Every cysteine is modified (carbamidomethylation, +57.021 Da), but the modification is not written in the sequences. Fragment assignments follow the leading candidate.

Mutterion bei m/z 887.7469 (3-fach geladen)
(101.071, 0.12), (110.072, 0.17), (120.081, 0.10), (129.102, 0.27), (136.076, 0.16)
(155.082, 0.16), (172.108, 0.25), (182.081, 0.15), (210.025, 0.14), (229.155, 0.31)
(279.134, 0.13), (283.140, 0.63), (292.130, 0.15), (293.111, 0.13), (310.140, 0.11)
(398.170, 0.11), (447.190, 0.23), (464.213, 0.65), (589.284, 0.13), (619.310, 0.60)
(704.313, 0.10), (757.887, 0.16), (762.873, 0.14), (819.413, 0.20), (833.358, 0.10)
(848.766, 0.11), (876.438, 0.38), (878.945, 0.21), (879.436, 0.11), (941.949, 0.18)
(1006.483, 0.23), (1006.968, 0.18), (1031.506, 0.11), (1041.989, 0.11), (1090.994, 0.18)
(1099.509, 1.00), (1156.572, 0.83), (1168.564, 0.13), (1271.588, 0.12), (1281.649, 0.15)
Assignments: 1099.509 = b20++, 464.213 = y4+, 283.140 = int. PGQ, 876.438 = b16++, 447.190 = y4-NH3+, 1006.483 = b18++, 819.413 = b15++, 941.949 = b17++, 1090.994 = b20-NH3++, 110.072 = H immonium, 136.076 = Y immonium, 155.082 = int. PG, 292.130 = y2-H2O+, 182.081 = y1+, 1281.649 = b12+, 762.873 = b14++, 1168.564 = b11+, 293.111 = y2-NH3+, 101.071 = Q immonium, 1041.989 = b19++, 398.170 = int. DPGQ, 1031.506 = b10+, 310.140 = y2+
ID: VSSSQGRSELHIENLNMEADPGQY
Match probability: 0.99
Mods: none | Elemental formula: C110H173N33O42S | Calculated mass: 2660.2137 Da | Matched intensity: 59% | Backbone bonds with an ion: 12 of 23 | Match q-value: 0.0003 | Measured neutral mass: 2660.219 Da | Residues the ladder does not order: V1-L10, E13-N14, P21-G22
Probably co-isolated: KDLFDPIIEDRHGGY (2+), giving 589.284 = y5+, 619.310 = b5+, 704.313 = y6+, 833.358 = y7+, 1156.572 = y10+

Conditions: Organism: Homo sapiens. Sample details: material: prefrontal cortex, sarkosyl-insoluble filament extract; clinical group: FTLD-TDP type C; extract: sarkosyl-insoluble, chymotrypsin digest; fraction: 3. Peptides were produced with chymotrypsin as the protease. The peptide ions were fragmented by HCD; the mass spectrometer was Q Exactive Plus.